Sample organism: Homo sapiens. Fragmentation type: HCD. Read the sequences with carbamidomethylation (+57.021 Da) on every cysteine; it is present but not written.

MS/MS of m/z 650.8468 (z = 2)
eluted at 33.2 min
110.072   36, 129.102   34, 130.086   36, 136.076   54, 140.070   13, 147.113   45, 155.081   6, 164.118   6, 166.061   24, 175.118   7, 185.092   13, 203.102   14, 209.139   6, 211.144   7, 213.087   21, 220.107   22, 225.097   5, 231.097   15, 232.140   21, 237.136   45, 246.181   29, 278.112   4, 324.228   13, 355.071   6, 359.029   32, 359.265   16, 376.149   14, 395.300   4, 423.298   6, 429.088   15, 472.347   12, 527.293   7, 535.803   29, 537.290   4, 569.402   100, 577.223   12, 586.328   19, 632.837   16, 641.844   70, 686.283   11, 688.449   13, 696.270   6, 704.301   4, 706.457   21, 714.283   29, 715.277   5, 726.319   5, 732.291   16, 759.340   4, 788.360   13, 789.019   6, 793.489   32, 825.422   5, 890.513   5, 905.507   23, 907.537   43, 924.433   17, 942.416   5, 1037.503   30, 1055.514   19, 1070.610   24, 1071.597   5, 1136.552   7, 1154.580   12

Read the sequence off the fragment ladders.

The precursor, m/z 650.8468 with charge state 2+, has neutral mass 1299.679 Da.

y series, C-terminal residue first, counted from water plus a proton (19.018):
y1 147.113: +128.095 = K
y2 246.181: +99.068 = V
y3 359.265: +113.084 = L/I
y4 472.347: +113.082 = L/I
y5 569.402: +97.055 = P
y6 706.457: +137.055 = H
y7 793.489: +87.032 = S
y8 907.537: +114.048 = N
y9 1070.610: +163.073 = Y
Going from the last y ion to the whole peptide (MH+): 230.08 = a gap that may be E + T (this step gives no order)

b ions in order from the N-terminus, measured from a proton (1.007):
b2 231.097: +230.090 = a gap that may be E + T, or M + V (this step gives no order)
b ion 732.291: +501.194 = unidentified residues
b ion 942.416: +210.125 = a gap that may be L/I + P (this step gives no order)
b ion 1055.514: +113.098 = L/I
b ion 1154.580: +99.066 = V
The last b ion falls 128.10 short of MH+ minus water, which corresponds to K

Together the steps give <gap 230.090>YNSHPLLVK, with each open stretch written as its mass. Leu and Ile weigh the same, so both are written L.

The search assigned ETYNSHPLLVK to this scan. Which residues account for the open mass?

The gap of 230.090 is ET, calculated 230.090.
Whole peptide: calculated 1299.682 Da, measured 1299.679.

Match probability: 99%
Fragment annotation:
110.07,immonium H
129.10,y1-H2O+
130.09,y1-NH3+
136.08,immonium Y
147.11,y1+
203.10,a2+
211.14,int(PL)
213.09,b2-H2O+
225.10,int(SH)
231.10,b2+
246.18,y2+
278.11,int(YN)
324.23,int(PLL)
359.27,y3+
376.15,b3-H2O+
423.30,int(PLLV)
472.35,y4+
527.29,y9-NH3++
535.80,y9++
569.40,y5+
577.22,b5-H2O+
586.33,y10++
641.84,prec-H2O++
704.30,a6+
706.46,y6+
714.28,b6-H2O+
715.28,b6-NH3+
732.29,b6+
793.49,y7+
890.51,y8-NH3+
907.54,y8+
924.43,b8-H2O+
942.42,b8+
1037.50,b9-H2O+
1055.51,b9+
1070.61,y9+
1154.58,b10+